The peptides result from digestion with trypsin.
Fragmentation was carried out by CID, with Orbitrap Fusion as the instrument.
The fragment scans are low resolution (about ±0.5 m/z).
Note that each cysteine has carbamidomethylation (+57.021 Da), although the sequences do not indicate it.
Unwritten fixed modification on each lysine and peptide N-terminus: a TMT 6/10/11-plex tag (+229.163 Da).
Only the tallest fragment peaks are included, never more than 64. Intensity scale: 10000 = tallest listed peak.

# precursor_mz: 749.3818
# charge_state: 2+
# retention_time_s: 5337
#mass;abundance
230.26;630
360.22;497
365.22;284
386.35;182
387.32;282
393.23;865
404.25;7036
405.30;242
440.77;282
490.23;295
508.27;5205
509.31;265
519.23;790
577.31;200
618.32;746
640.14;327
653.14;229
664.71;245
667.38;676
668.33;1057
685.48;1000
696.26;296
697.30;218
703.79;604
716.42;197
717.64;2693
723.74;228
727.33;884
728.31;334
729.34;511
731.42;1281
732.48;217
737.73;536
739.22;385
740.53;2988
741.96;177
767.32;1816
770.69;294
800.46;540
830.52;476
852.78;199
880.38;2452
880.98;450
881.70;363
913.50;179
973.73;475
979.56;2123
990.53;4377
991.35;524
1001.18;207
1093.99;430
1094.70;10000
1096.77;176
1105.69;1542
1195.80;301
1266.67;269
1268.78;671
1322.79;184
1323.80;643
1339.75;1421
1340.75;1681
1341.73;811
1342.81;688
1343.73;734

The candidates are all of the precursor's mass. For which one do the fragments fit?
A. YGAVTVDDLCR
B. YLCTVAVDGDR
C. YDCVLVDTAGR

Answer: C
Matched b and y ion counts: 3 for A, 5 for B and 17 for C.

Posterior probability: 99%
Peak annotations: y4 (404.25); y5 (519.23); y6 (618.32); y7 (731.42); y8 (830.52); y9 (990.53); y10 (1105.69); b1 (393.23); b2 (508.27); b3 (668.33); b4 (767.32); b5 (880.38); b6 (979.56); b7 (1094.70); b9 (1266.67); b10 (1323.80); b2-H2O (490.23); a1 (365.22); precursor-H2O^2 (740.53); y4 M+1 (405.30); b2 M+1 (509.31); y7 M+1 (732.48); y9 M+1 (991.35)